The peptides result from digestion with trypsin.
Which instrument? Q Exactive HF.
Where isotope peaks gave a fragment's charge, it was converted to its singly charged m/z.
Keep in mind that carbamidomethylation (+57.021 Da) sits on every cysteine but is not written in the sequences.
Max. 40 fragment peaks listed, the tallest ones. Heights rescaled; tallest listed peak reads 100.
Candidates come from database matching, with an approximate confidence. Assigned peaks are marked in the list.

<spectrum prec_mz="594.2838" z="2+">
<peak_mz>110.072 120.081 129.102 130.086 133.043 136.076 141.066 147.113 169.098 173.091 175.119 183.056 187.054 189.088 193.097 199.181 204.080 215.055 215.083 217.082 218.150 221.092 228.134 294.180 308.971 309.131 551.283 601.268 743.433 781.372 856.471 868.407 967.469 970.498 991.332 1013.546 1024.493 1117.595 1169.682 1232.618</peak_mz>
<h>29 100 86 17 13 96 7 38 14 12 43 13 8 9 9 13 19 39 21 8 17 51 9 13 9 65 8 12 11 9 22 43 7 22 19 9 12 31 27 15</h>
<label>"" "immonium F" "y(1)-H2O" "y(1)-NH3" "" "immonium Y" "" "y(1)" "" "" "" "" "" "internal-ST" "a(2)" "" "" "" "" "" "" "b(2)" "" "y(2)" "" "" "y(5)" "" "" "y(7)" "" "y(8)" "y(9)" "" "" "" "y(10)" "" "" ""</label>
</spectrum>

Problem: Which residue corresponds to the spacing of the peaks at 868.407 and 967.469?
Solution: Observed difference: 99.062. Matching residue: valine (V). Residue mass: 99.068.

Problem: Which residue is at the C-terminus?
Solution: K = lysine.

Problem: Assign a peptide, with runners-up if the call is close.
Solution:
#1 YGVSTQ(+0.98)DAAFK (probable)